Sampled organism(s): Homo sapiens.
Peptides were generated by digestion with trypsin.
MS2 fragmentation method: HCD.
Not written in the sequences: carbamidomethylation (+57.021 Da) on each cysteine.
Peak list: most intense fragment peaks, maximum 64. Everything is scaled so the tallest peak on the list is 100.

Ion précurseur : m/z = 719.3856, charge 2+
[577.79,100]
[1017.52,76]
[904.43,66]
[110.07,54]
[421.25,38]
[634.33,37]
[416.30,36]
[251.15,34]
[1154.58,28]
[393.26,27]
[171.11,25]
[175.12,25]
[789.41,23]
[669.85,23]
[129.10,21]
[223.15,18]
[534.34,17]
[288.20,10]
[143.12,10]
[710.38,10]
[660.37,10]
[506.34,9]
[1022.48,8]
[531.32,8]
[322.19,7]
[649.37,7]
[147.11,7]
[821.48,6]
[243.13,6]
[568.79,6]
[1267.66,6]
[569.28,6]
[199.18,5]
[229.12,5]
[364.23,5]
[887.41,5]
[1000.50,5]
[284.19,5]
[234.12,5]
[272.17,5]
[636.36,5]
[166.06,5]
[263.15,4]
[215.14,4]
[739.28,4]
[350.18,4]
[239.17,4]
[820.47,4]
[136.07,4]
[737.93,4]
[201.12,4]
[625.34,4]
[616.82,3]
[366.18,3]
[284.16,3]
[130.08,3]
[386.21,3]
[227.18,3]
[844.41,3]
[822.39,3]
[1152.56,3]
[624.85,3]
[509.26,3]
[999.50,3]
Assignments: {"imm(H)": 110.07, "a2": 143.12, "b2": 171.11, "y1": 175.12, "int LD-CO": 201.12, "int LH-CO": 223.15, "int LD": 229.12, "int LH": 251.15, "b3": 284.19, "y2": 288.20, "int ALH": 322.19, "int LHL": 364.23, "int HLD": 366.18, "a4": 393.26, "y3": 416.30, "b4": 421.25, "a5": 506.34, "y8 2+": 509.26, "y4": 531.32, "b5": 534.34, "y9-H2O 2+": 568.79, "y9-NH3 2+": 569.28, "y9 2+": 577.79, "y10 2+": 634.33, "b6": 649.37, "y5": 660.37, "y11 2+": 669.85, "prec-H2O 2+": 710.38, "y6": 789.41, "y7-NH3": 887.41, "y7": 904.43, "y8-H2O": 999.50, "y8": 1017.52, "b9": 1022.48, "y9": 1154.58, "y10": 1267.66}
Candidate peptides:
  VALHLDEEDKLR [very high]
Modified residues: none | Formula: C62H104N18O21 | Calculated mass: 1436.7623 Da | Error: -4.0 ppm | Neutral mass: 1436.757 Da